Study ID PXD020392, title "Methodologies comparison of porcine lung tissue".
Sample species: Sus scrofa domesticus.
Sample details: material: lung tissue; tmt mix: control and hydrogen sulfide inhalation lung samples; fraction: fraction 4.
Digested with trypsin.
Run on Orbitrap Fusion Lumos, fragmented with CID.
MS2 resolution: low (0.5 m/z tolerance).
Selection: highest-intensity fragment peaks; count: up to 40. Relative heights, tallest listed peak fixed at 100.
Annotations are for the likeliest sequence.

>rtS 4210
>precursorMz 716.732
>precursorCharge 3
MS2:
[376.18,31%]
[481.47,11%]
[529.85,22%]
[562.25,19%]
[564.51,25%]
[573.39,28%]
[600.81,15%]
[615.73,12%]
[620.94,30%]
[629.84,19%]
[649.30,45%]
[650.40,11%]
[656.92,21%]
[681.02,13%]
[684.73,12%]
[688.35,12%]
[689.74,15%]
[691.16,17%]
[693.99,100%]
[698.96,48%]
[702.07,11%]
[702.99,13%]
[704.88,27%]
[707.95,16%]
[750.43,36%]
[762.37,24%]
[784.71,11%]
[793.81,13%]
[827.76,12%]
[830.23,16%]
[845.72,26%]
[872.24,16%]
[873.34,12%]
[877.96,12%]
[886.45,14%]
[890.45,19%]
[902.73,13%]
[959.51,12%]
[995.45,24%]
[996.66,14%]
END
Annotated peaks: 376.18 (y1), 529.85 (b7++), 562.25 (y2), 573.39 (b8++), 620.94 (b9-H2O++), 629.84 (b9++), 649.30 (y3), 650.40 (y3 isotope), 693.99 (b10++), 750.43 (b11++), 762.37 (y4), 793.81 (b12++), 890.45 (y5)
Top candidate: (tmt)-YNVLSHDSIQISWK(tmt)
Confidence: secure
Modifications: a TMT 6/10/11-plex tag on the N-terminus and a TMT 6/10/11-plex tag on K14
Explained intensity: 47%
Stretches of unproven order: Y1-D7